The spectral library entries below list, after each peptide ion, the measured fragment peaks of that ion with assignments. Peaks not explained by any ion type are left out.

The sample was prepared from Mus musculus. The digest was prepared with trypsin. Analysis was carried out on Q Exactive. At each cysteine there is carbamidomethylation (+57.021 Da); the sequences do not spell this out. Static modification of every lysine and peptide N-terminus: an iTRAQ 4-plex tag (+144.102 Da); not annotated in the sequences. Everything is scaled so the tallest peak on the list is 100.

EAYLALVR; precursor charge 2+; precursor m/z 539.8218
> [136.076,27] [immonium Y]
> [145.108,25] [intact tag]
> [158.092,13] [y1-NH3]
> [175.119,93] [y1]
> [185.129,5] [internal LA]
> [185.165,8] [internal LV-CO]
> [213.160,6] [internal LV]
> [246.156,38] [a1]
> [257.161,18] [y2-NH3]
> [274.152,35] [b1]
> [274.187,8] [y2]
> [345.189,21] [b2]
> [348.192,13] [internal AYL]
> [370.246,9] [y3-NH3]
> [387.271,7] [y3]
> [419.229,8] [internal AYLA]
> [441.282,6] [y4-NH3]
> [458.308,24] [y4]
> [480.258,17] [a3]
> [508.252,35] [b3]
> [530.818,8] [parent-H2O^2+]
> [571.393,30] [y5]
> [593.341,8] [a4]
> [621.336,40] [b4]
> [692.374,64] [b5]
> [734.456,35] [y6]
> [788.464,9] [y7-NH3]
> [805.496,100] [y7]
Confidence: 99%

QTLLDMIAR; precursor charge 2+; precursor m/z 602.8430
> [104.053,8] [immonium M]
> [145.108,67] [intact tag]
> [158.092,17] [y1-NH3]
> [175.119,91] [y1]
> [185.129,9] [internal IA]
> [229.129,15] [y2-NH3]
> [245.172,15] [a1]
> [246.156,9] [y2]
> [273.168,32] [b1]
> [359.240,8] [y3]
> [360.158,7] [internal LDM]
> [374.216,16] [b2]
> [459.305,8] [a3]
> [473.246,8] [internal LLDM]
> [487.301,16] [b3]
> [490.280,100] [y4]
> [593.840,9] [parent-H2O^2+]
> [594.333,29] [parent-NH3^2+]
> [600.385,9] [b4]
> [605.308,21] [y5]
> [698.383,10] [b5-NH3]
> [715.411,58] [b5]
> [718.392,29] [y6]
> [831.476,28] [y7]
> [846.453,15] [b6]
> [932.524,83] [y8]
Confidence: 99%

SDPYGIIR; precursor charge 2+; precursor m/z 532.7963
> [136.076,11] [immonium Y]
> [145.108,21] [intact tag]
> [158.092,8] [y1-NH3]
> [175.119,35] [y1]
> [204.146,3] [a1]
> [232.141,9] [b1]
> [271.176,6] [y2-NH3]
> [288.202,3] [y2]
> [318.144,5] [internal PYG]
> [329.158,3] [b2-H2O]
> [347.168,30] [b2]
> [359.711,3] [y6^2+]
> [431.228,4] [internal PYGI]
> [458.306,4] [y4]
> [621.371,4] [y5]
> [664.305,12] [b5]
> [701.402,6] [y6-NH3]
> [718.424,100] [y6]
> [749.393,4] [a6]
> [777.391,5] [b6]
> [833.453,4] [y7]
Confidence: 99%